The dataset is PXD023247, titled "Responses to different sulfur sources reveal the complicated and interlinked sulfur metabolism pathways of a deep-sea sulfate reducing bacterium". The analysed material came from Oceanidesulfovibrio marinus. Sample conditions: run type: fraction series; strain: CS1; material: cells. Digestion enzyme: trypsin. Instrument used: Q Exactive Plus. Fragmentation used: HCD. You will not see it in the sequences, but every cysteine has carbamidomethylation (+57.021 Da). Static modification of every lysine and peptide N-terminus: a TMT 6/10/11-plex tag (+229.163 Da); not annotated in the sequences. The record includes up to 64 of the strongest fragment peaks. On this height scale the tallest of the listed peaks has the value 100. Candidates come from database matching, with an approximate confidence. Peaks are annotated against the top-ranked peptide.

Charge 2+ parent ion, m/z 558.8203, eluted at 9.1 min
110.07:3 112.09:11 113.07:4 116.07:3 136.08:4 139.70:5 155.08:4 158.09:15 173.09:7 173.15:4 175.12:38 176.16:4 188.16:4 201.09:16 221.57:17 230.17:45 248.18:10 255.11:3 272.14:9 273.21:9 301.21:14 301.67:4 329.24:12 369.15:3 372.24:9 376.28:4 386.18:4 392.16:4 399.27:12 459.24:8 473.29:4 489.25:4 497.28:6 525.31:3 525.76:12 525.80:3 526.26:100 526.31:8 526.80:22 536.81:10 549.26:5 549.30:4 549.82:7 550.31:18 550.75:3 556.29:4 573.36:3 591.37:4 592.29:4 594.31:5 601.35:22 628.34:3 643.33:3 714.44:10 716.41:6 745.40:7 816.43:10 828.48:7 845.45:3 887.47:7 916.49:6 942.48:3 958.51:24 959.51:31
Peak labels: 112.09 is imm R-NH3; 158.09 is y(1)-NH3; 175.12 is y(1); 230.17 is tag ion; 272.14 is y(2)-NH3; 273.21 is a(1); 301.21 is b(1); 372.24 is b(2); 386.18 is y(3)-NH3; 473.29 is b(3); 549.82 is prec-H2O(2+); 550.31 is prec-NH3(2+); 573.36 is a(4); 601.35 is b(4); 714.44 is b(5); 745.40 is y(6); 816.43 is y(7); 828.48 is b(6)
Best candidate: AATQINNR - 99%
Modifications: only the fixed ones
Monoisotopic mass: 1115.6250 Da
Precursor mass error: +0.9 ppm
Explained intensity: 36%
Backbone bonds with an ion: 7 of 7
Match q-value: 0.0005
Protein's organism: Oceanidesulfovibrio marinus